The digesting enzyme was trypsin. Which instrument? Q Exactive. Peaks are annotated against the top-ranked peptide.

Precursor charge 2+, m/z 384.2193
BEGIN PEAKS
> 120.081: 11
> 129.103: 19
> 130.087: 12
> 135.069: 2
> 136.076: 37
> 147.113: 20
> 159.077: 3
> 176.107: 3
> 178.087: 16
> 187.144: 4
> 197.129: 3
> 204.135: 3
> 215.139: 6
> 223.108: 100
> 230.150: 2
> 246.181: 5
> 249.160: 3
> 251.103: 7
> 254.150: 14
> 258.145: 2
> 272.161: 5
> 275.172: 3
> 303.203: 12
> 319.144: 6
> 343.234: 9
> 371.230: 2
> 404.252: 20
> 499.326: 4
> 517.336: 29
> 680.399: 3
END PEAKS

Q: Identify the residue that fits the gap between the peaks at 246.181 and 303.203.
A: Observed 57.022, residue mass 57.021, matched to glycine (G).

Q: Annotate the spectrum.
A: 223.108 a2+ | 136.076 Y immonium | 517.336 y5+ | 147.113 y1+ | 404.252 y4+ | 129.103 y1-H2O+ | 254.150 int(LTG-H2O) | 130.087 y1-NH3+ | 303.203 y3+ | 251.103 b2+ | 215.139 int(LT) | 246.181 y2+ | 272.161 int(LTG) | 187.144 int(LT-CO) | 499.326 y5-H2O+ | 680.399 y6+ | 197.129 int(LT-H2O) | 159.077 int(TG) | 258.145 int(TGV) | 371.230 int(LTGV)

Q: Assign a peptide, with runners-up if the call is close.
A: SYLTGVK
Match probability: 99%

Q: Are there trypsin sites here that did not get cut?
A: No missed cleavages.

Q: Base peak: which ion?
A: The signal at m/z 223.108 is annotated a2+: the first 2 residues (SY), charge 1+, minus CO.

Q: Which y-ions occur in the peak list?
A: y1, y2, y3, y4, y5 and y6.

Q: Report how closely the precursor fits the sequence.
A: Since the calculated m/z is 384.2185, the error works out to +2.0 ppm.